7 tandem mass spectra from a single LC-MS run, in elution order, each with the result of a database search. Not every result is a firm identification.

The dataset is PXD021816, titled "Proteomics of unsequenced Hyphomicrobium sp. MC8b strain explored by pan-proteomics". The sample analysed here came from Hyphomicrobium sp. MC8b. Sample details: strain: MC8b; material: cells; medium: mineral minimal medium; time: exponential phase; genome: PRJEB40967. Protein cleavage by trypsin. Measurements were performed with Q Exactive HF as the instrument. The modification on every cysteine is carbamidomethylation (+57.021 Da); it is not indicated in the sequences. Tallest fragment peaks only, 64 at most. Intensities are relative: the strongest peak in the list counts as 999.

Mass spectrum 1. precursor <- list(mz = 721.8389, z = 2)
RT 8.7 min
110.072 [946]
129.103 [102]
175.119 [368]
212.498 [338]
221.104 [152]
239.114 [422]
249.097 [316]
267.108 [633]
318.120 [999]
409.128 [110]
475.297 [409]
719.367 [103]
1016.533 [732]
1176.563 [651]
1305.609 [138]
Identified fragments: y(1) +R = 175.119, y(4) +TAK = 475.297, y(6) +ED = 719.367, y(9) +PTV = 1016.533, y(10) +C = 1176.563, y(11) +E = 1305.609, b(2) +HE = 267.108, b(2)-H2O = 249.097, b(3)-H2O = 409.128, a(2) = 239.114, imm H = 110.072
Assignment: HECPTVEDTAKR
How sure: high, 99%
Bond coverage: 6 of 11
From protein: Elongation factor G (SAMN04488557_0824, A0A1I7MZ64)
Precursor neutral mass: 1441.663 Da

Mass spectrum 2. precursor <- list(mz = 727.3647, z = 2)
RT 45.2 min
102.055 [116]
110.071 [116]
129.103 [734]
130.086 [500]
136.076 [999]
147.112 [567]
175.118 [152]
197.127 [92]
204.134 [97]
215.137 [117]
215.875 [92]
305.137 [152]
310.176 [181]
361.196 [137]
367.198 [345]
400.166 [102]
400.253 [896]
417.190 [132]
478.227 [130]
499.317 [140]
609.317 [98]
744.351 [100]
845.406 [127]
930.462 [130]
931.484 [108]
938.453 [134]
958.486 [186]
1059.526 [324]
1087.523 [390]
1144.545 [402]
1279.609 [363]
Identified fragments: y(1) +K = 147.112, y(2) +Y = 310.176, y(3) +G = 367.198, y(5) +LE = 609.317, y(8) +PMT = 938.453, b(3) +MER = 417.190, b(6) +VPM = 744.351, b(7) +T = 845.406, b(8) +L = 958.486, b(9) +E = 1087.523, b(10) +G = 1144.545, y(1)-H2O = 129.103, y(1)-NH3 = 130.086, y(4)-H2O = 478.227, b(3)-NH3 = 400.166, a(9) = 1059.526, internal VP = 197.127, internal TL = 215.137, imm E = 102.055, imm Y = 136.076
Assignment: MERVPMTLEGYK
How sure: low, 50%
Lower-ranked matches: MERVPMTIEGYK, low, 50%
Mass alone cannot separate the I and L versions.
Precursor neutral mass: 1452.715 Da

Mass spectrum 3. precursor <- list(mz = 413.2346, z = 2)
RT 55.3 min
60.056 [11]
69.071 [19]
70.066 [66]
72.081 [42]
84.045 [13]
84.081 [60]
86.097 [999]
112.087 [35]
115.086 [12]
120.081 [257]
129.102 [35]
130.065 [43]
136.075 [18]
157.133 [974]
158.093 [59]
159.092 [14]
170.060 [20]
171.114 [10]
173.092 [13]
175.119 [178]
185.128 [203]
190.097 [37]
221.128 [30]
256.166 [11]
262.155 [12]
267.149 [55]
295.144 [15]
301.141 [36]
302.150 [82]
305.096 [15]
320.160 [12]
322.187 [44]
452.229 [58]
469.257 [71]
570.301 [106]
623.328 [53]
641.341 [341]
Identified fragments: y(1) +R = 175.119, y(2) +F = 322.187, y(3) +F = 469.257, y(4) +T = 570.301, y(5) +A = 641.341, b(2) +AI = 185.128, b(3) +A = 256.166, y(1)-NH3 = 158.093, y(3)-NH3 = 452.229, y(5)-H2O = 623.328, a(2) = 157.133, internal AT = 173.092, internal FF-CO = 267.149, internal FF = 295.144, internal ATF-H2O = 302.150, internal ATF = 320.160, imm L/I = 86.097, imm R-NH3 = 112.087, imm F = 120.081
Assignment: AIATFFR
How sure: high, 99%
Bond coverage: 5 of 6
From protein: Peptidase M48 Ste24p (HYPDE_27688, N0B4R4)
Precursor neutral mass: 824.455 Da

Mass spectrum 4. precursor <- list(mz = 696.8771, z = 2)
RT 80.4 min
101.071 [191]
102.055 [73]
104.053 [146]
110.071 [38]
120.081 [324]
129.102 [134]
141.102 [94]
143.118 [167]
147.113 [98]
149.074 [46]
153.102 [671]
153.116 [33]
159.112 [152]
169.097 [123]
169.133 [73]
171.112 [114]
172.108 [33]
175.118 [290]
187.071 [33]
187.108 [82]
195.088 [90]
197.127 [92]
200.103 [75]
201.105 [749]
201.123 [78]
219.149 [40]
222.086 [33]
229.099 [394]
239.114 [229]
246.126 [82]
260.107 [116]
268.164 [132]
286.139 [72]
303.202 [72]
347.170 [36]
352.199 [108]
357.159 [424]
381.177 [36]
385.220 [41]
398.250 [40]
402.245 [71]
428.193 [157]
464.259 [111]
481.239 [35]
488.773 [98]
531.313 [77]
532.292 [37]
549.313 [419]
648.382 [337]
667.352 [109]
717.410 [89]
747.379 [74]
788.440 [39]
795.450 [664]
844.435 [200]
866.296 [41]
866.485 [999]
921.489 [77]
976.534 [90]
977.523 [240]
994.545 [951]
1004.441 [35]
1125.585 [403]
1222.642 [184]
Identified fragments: y(1) +R = 175.118, y(3) +NL = 402.245, y(4) +F = 549.313, y(5) +V = 648.382, y(6) +F = 795.450, y(7) +A = 866.485, y(8) +Q = 994.545, y(9) +M = 1125.585, y(10) +P = 1222.642, b(2) +VA = 171.112, b(3) +P = 268.164, b(8) = 844.435, y(3)-NH3 = 385.220, y(4)-NH3 = 532.292, y(8)-NH3 = 977.523, b(2)-H2O = 153.102, a(2) = 143.118, internal AP-CO = 141.102, internal AP = 169.097, internal QA-CO = 172.108, internal QA = 200.103, internal PM-CO = 201.105, internal PM = 229.099, internal MQ = 260.107, internal QAF = 347.170, internal PMQ = 357.159, internal APMQ = 428.193, imm Q = 101.071, imm M = 104.053, imm F = 120.081
Assignment: VAPMQAFVFNLR
How sure: high, 99%
Bond coverage: 9 of 11
From protein: Microcin C transport system substrate-binding protein (SAMN04488557_0467, A0A1I7MVP6)
Precursor neutral mass: 1391.740 Da

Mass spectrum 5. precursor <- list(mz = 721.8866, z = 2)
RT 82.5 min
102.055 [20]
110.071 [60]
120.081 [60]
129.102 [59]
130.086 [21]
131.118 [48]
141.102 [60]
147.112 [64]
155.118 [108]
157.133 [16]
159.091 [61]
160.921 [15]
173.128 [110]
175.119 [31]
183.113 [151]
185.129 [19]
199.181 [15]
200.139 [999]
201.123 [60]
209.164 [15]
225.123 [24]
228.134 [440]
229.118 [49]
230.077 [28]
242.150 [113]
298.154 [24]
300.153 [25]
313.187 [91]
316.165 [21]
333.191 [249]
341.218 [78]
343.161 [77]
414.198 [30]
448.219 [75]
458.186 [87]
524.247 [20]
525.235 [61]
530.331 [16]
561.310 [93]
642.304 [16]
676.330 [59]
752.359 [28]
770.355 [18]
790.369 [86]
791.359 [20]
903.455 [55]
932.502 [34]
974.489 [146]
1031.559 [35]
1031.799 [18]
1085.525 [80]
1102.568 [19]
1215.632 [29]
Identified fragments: y(1) +K = 147.112, y(2) +W = 333.191, y(3) +D = 448.219, y(5) +DL = 676.330, y(6) +N = 790.369, y(7) +L = 903.455, y(8) +A = 974.489, y(10) +IQ = 1215.632, b(2) +NI = 228.134, b(3) +I = 341.218, y(1)-H2O = 129.102, y(1)-NH3 = 130.086, y(2)-NH3 = 316.165, y(9)-NH3 = 1085.525, a(2) = 200.139, internal AL-CO = 157.133, internal AL = 185.129, internal DL-CO = 201.123, internal DL = 229.118, internal ND = 230.077, internal IQ = 242.150, internal IQA = 313.187, internal LND = 343.161, internal ALND = 414.198, internal NDLD = 458.186, imm W = 159.091
Assignment: NIIQALNDLDWK
How sure: high, 99%
Bond coverage: 9 of 11
Precursor neutral mass: 1441.759 Da

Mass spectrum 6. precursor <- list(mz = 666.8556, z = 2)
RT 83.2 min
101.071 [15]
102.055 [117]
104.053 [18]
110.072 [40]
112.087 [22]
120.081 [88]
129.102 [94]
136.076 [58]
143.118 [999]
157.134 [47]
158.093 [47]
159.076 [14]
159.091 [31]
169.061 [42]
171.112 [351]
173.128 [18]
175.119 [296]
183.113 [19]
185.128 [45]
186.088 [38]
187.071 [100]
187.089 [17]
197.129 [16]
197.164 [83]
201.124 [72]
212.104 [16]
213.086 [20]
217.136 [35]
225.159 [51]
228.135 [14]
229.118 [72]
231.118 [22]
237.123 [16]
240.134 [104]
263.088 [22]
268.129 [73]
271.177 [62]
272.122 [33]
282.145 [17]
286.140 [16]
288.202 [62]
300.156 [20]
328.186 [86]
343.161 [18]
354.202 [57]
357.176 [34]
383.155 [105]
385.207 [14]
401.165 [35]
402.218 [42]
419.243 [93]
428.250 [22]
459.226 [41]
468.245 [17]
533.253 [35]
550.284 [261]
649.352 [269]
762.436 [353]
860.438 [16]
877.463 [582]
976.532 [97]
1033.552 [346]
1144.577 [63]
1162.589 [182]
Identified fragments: y(1) +R = 175.119, y(2) +L = 288.202, y(3) +M = 419.243, y(4) +M = 550.284, y(5) +V = 649.352, y(6) +I = 762.436, y(7) +D = 877.463, y(8) +V = 976.532, y(9) +G = 1033.552, y(10) +E = 1162.589, b(2) +GI = 171.112, b(3) +E = 300.156, b(4) +G = 357.176, y(1)-NH3 = 158.093, y(2)-NH3 = 271.177, y(3)-NH3 = 402.218, y(4)-NH3 = 533.253, y(7)-NH3 = 860.438, y(10)-H2O = 1144.577, b(3)-H2O = 282.145, a(2) = 143.118, internal EG-CO = 159.076, internal EG-H2O = 169.061, internal EG = 187.071, internal DI-CO = 201.124, internal DI = 229.118, internal VM = 231.118, internal MM = 263.088, internal EGV-H2O = 268.129, internal GVD = 272.122, internal EGV = 286.140, internal VDI = 328.186, internal GVDI = 385.207, internal EGVD = 401.165, internal DIVM = 459.226, imm E = 102.055, imm M = 104.053, imm R-NH3 = 112.087
Assignment: GIEGVDIVMMLR
How sure: high, 99%
Bond coverage: 10 of 11
From protein: Aspartate carbamoyltransferase (pyrB, A0A1I7N116)
Precursor neutral mass: 1331.697 Da

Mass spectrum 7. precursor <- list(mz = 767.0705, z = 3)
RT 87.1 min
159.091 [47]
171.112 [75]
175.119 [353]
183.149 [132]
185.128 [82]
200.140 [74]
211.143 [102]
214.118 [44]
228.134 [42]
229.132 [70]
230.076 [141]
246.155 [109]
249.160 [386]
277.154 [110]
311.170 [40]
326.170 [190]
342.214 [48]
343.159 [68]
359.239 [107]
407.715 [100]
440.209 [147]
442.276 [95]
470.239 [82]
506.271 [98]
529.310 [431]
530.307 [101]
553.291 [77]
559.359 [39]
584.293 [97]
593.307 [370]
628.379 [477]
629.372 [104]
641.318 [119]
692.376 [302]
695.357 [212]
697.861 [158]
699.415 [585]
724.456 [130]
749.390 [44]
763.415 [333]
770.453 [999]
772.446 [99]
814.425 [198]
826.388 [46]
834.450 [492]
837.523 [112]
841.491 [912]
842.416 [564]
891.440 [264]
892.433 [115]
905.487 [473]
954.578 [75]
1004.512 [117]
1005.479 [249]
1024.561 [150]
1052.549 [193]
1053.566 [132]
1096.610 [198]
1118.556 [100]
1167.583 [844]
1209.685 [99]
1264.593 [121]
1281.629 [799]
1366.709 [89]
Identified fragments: y(1) +R = 175.119, y(2) +A = 246.155, y(3) +L = 359.239, y(4) +M[+15.9949] = 506.271, y(5) +S = 593.307, y(6) +V = 692.376, y(7) +A = 763.415, y(8) +A = 834.450, y(9) +A = 905.487, b(5) = 695.357, b(6) +F = 842.416, b(7)++ +P = 470.239, b(8) +L = 1052.549, b(9) +D = 1167.583, b(9)++ = 584.293, b(10) +N = 1281.629, b(10)++ = 641.318, b(11)++ +L = 697.861, y(3)-NH3 = 342.214, y(4)-CH4SO = 442.276, y(5)-CH4SO = 529.310, y(6)-CH4SO = 628.379, y(7)-CH4SO = 699.415, y(8)-CH4SO = 770.453, y(9)-CH4SO = 841.491, y(10)-CH4SO = 954.578, b(2)-H2O = 229.132, b(10)-NH3 = 1264.593, a(6) = 814.425, a(8) = 1024.561, internal AV = 171.112, internal PL-CO = 183.149, internal LA = 185.128, internal NL-CO = 200.140, internal PL = 211.143, internal AAA = 214.118, internal NL = 228.134, internal DN = 230.076, internal PLD = 326.170, internal LDN = 343.159
Assignment: FVYREFPLDNLAAAVSM[+15.9949]LAR
How sure: high, 99%
Bond coverage: 15 of 19
Precursor neutral mass: 2298.190 Da